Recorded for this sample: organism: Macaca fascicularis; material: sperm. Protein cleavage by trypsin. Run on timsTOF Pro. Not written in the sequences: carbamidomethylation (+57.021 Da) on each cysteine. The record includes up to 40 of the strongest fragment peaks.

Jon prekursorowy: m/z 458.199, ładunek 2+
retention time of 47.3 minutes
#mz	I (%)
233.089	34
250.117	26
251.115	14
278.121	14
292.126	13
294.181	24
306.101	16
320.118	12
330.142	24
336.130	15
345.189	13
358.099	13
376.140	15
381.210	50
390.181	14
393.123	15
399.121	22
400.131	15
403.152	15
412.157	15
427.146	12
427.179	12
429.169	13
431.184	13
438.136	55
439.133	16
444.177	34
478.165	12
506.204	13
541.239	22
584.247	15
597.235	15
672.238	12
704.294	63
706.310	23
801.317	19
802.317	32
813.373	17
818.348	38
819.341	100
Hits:
1. PNYCSFK	99%
Formula: C41H58N10O12S | Share of listed intensity explained: 24% | Backbone bonds with an ion: 5 of 6 | Order not shown by the fragments: F6-K7
Peak identities:
294.181 → y2
381.210 → y3
541.239 → y4
704.294 → y5
801.317 → y6-NH3
818.348 → y6